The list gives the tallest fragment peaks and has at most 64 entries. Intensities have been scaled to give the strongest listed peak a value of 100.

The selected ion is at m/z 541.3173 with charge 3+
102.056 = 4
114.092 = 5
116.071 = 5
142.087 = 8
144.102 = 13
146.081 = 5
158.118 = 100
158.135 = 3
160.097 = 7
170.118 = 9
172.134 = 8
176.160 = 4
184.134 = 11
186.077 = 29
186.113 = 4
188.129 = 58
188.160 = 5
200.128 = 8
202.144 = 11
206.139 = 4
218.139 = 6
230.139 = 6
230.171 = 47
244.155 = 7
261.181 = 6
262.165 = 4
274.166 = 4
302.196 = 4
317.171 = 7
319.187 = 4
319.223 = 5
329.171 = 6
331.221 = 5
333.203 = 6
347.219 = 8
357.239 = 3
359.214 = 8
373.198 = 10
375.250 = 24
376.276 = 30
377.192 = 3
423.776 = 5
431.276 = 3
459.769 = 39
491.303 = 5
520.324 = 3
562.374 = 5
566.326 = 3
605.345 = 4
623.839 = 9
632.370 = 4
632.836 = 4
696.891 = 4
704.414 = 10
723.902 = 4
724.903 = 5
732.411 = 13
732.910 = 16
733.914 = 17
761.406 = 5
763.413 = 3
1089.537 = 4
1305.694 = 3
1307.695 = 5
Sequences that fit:
1. [TMT6plex]-EK[TMT6plex]SDVNDK[TMT6plex], very high
Mods: a TMT 6/10/11-plex tag on the N-terminus, a TMT 6/10/11-plex tag on K2 and a TMT 6/10/11-plex tag on K8
Chemical formula: C61[13C]12H123N14[15N]3O23
Calculated mass: 1620.9291 Da
Precursor error: +0.6 ppm
Backbone bonds with an ion: 5 of 7
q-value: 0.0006
Protein: Smoothelin-like protein 1 (Smtnl1, Q99LM3)
Taxon: Mus musculus
Ions assigned: 376.276 = y1, 491.303 = y2, 605.345 = y3, 704.414 = y4, 632.370 = y7^2+, 359.214 = b1, 459.769 = b4^2+, 566.326 = b6^2+, 623.839 = b7^2+, 331.221 = a1, 102.056 = imm. E, 230.171 = tag ion

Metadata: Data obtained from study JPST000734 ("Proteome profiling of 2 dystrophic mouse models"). Sample: Mus musculus. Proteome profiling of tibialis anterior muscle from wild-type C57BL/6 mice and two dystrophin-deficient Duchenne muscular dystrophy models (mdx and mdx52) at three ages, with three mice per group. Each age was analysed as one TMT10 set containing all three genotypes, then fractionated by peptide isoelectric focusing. The sample: strain: C57BL/6 background; material: tibialis anterior muscle; health: mixed: healthy and Duchenne muscular dystrophy models; time: 16 weeks of age; multiplexed genotypes: wild type, mdx, mdx52 (3 mice each); fraction: IEF fraction 52. Peptides were generated by digestion with trypsin. Peptides were fragmented with HCD and the spectra were recorded on Q Exactive.